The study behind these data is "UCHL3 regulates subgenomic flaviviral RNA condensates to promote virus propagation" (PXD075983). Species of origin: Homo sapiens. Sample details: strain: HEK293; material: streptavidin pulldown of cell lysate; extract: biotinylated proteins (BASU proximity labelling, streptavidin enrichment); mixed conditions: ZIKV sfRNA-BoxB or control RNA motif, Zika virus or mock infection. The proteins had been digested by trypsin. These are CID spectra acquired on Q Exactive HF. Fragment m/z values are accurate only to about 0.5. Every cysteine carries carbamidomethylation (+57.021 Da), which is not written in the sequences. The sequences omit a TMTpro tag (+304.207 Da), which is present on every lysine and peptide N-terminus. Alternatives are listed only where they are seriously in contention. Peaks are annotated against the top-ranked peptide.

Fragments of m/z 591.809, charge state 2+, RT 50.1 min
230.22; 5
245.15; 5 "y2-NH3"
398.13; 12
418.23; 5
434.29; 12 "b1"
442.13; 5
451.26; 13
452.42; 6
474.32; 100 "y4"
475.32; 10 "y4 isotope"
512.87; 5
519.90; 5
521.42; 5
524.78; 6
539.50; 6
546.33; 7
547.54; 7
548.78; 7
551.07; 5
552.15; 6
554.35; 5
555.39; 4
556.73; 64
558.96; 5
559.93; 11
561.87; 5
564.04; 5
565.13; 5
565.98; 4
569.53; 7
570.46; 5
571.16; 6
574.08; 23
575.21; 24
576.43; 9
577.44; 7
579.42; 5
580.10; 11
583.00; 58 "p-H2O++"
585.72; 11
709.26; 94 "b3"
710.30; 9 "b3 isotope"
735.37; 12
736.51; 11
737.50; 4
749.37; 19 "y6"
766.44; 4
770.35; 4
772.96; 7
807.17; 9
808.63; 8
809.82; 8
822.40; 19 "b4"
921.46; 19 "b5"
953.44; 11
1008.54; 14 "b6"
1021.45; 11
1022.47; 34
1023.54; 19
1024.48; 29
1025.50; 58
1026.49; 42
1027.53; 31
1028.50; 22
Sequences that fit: {"ECDIVSR": "90%"}
Molecular formula: C42[13C]7H84N12[15N]2O17S
Share of listed intensity explained: 36%
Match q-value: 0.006
Organism: Homo sapiens
Residues the ladder does not order: C2-D3